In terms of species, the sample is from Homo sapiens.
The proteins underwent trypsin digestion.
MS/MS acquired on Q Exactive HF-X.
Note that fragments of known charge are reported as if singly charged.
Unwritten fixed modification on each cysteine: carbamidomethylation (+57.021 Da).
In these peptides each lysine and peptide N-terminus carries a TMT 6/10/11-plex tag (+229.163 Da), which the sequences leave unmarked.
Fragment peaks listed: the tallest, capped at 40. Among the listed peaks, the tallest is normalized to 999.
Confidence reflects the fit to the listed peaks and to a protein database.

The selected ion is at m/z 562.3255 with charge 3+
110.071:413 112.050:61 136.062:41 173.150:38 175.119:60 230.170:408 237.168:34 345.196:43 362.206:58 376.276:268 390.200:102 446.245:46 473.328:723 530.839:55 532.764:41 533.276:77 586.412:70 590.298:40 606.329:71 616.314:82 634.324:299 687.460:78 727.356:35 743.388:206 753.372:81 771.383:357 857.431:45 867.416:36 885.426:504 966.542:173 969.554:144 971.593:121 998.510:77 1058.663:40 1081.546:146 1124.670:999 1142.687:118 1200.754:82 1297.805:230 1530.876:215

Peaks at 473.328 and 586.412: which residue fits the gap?
That is a gap of 113.084, so it matches leucine or isoleucine (L/I) (residue mass 113.084).

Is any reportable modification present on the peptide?
None to report.

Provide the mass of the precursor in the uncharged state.
1683.955 Da [(m/z − 1.00728) × 3].

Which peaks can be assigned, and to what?
y1+ (376.276), y2+ (473.328), y2++ (237.168), y3+ (586.412), y4+ (687.460), b2+ (446.245), b3+ (533.276), b4+ (634.324), b5+ (771.383), b6+ (885.426), b7+ (998.510), b4-H2O+ (616.314), b5-H2O+ (753.372), b6-H2O+ (867.416), b8-H2O+ (1081.546), a4+ (606.329), a5+ (743.388), a6+ (857.431), immonium H (110.071), whole tag (230.170)

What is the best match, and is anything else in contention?
SESTHNLTLPK (confidence 0.99)

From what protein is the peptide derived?
Intermembrane lipid transfer protein VPS13C (VPS13C, Q709C8), residues 515 to 525.

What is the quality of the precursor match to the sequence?
m/z (calc) = 562.3260; error = -0.9 ppm.

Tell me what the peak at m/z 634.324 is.
m/z: 634.324 | Ion: b4+ | Description: the first 4 residues (SEST), charge 1+

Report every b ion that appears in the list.
b2, b3, b4, b5, b6 and b7.